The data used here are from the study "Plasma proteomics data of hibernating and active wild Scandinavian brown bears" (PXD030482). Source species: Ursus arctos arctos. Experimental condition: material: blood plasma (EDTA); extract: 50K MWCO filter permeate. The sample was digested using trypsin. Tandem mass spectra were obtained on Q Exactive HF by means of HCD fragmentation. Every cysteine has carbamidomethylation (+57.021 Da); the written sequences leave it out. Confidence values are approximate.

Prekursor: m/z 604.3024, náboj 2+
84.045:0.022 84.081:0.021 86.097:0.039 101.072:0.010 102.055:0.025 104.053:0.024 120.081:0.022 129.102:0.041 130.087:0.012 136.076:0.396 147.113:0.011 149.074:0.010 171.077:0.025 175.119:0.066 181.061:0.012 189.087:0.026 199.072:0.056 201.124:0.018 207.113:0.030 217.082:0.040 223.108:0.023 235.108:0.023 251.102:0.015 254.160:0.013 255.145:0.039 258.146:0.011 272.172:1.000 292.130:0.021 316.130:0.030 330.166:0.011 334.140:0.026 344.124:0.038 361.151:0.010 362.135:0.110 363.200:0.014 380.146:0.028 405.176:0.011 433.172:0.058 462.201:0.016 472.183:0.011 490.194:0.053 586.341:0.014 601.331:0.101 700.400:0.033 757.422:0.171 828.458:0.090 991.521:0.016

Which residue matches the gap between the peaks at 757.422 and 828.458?
The distance between the peaks is 71.036, which fits the residue mass of alanine (A), 71.037.

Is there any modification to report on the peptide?
No modification to report.

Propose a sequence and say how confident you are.
ESYAGVTLDPR, 99%

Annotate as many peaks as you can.
imm E-H2O 84.045 | imm L/I 86.097 | a1 102.055 | imm Y 136.076 | y1 175.119 | a2 189.087 | b2-H2O 199.072 | internal VT 201.124 | internal YA-CO 207.113 | b2 217.082 | internal SY-CO 223.108 | internal YA 235.108 | internal SY 251.102 | y2-H2O 254.160 | y2-NH3 255.145 | internal GVT 258.146 | y2 272.172 | internal YAG 292.130 | internal TLD 330.166 | b3-H2O 362.135 | b3 380.146 | b4-H2O 433.172 | b5-H2O 490.194 | y5 601.331 | y6 700.400 | y7 757.422 | y8 828.458 | y9 991.521

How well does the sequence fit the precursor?
m/z calculated: 604.3013. Resulting error: +1.8 ppm.

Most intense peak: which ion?
Peak at m/z 272.172, assigned y2: the last 2 residues (PR), charge 1+.

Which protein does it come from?
Complement C5 (C5, A0A452QL31, Ursus americanus), residues 937 to 947; it is shared, with other genes numbering 1.

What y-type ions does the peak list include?
y1, y2, y5, y6, y7, y8 and y9.